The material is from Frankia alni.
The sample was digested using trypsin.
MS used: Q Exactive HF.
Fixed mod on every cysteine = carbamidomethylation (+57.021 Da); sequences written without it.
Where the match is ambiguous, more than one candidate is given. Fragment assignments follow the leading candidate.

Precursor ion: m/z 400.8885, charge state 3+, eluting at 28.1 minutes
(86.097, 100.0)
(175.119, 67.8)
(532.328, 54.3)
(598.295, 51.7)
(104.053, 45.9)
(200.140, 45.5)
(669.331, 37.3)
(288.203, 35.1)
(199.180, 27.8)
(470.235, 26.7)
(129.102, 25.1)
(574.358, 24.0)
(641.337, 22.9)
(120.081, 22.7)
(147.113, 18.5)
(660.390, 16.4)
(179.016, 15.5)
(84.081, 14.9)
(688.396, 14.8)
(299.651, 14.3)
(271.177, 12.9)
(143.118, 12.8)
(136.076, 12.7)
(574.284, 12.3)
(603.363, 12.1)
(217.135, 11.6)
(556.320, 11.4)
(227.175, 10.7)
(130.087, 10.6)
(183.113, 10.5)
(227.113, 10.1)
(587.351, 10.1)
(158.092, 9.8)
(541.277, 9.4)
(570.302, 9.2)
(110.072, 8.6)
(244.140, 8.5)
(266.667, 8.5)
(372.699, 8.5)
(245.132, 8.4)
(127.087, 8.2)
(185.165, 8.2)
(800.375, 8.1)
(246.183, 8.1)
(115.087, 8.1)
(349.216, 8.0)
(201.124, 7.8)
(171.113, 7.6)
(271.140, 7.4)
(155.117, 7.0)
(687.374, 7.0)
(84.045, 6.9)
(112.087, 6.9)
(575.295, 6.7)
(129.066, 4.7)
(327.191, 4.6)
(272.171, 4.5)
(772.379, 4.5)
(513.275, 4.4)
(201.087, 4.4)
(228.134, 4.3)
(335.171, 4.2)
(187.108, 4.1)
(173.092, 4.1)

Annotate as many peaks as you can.
y1 +R: 175.119
y2 +L: 288.203
y4 +ML: 532.328
y4^2+: 266.667
y5 +A: 603.363
y6 +G: 660.390
b2 +SR: 244.140
b4 +PE: 470.235
b5 +A: 541.277
b5^2+: 271.140
b6 +G: 598.295
b6^2+: 299.651
b7 +A: 669.331
b7^2+: 335.171
b8 +M: 800.375
y1-17: 158.092
y2-17: 271.177
b2-17: 227.113
a5: 513.275
a6: 570.302
a7: 641.337
a8: 772.379
internal-AG: 129.066
internal-EA-28: 173.092
internal-LL-28: 199.180
internal-EA: 201.087
internal-ML-28: 217.135
internal-LL: 227.175
internal-ML: 245.132
imm(E-18): 84.045
imm(L/I): 86.097
imm(M): 104.053
imm(R-17): 112.087

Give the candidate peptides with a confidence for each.
SRPEAGAMLLR (99%)

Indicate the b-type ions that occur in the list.
b2, b4, b5, b6, b7 and b8.

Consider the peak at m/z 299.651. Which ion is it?
m/z 299.651 is due to b6^2+, that is, the first 6 residues (SRPEAG), charge 2+.